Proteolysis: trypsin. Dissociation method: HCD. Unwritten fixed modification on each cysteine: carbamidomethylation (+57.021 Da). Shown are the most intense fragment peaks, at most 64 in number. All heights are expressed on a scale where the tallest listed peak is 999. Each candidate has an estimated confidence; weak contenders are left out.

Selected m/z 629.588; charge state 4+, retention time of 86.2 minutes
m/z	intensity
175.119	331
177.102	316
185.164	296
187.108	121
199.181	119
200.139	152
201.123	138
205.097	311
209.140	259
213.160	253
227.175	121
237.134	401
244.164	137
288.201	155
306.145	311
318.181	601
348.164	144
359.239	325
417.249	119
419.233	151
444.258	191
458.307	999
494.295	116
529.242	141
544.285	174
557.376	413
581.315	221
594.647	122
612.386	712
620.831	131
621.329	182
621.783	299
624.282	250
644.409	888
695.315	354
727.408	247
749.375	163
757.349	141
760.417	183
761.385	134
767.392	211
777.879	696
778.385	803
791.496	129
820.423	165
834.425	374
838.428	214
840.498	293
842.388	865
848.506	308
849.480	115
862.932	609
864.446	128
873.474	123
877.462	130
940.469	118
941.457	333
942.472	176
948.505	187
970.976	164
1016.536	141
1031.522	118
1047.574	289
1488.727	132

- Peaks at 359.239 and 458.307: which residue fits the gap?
  The observed gap, 99.068, agrees with the residue mass of valine (V), 99.068.

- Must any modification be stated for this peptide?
  No, nothing to report.

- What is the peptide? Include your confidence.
  HVEYIDIERPSTGGLGFSVVALR
Probability correct: 99%

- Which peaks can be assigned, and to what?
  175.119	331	y1
177.102	316	unassigned
185.164	296	unassigned
187.108	121	unassigned
199.181	119	unassigned
200.139	152	unassigned
201.123	138	unassigned
205.097	311	unassigned
209.140	259	a2
213.160	253	unassigned
227.175	121	unassigned
237.134	401	b2
244.164	137	unassigned
288.201	155	y2
306.145	311	unassigned
318.181	601	int. LGF
348.164	144	b3-H2O
359.239	325	y3
417.249	119	unassigned
419.233	151	unassigned
444.258	191	unassigned
458.307	999	y4
494.295	116	unassigned
529.242	141	b4
544.285	174	unassigned
557.376	413	y5
581.315	221	unassigned
594.647	122	unassigned
612.386	712	unassigned
620.831	131	unassigned
621.329	182	unassigned
621.783	299	unassigned
624.282	250	unassigned
644.409	888	y6
695.315	354	unassigned
727.408	247	unassigned
749.375	163	b13++
757.349	141	b6
760.417	183	unassigned
761.385	134	unassigned
767.392	211	unassigned
777.879	696	b14++
778.385	803	b14++ isotope
791.496	129	unassigned
820.423	165	unassigned
834.425	374	b15++
838.428	214	unassigned
840.498	293	unassigned
842.388	865	unassigned
848.506	308	y8
849.480	115	unassigned
862.932	609	b16++
864.446	128	unassigned
873.474	123	unassigned
877.462	130	unassigned
940.469	118	unassigned
941.457	333	unassigned
942.472	176	unassigned
948.505	187	unassigned
970.976	164	b18-H2O++
1016.536	141	unassigned
1031.522	118	unassigned
1047.574	289	unassigned
1488.727	132	unassigned

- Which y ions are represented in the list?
  y1, y2, y3, y4, y5, y6 and y8.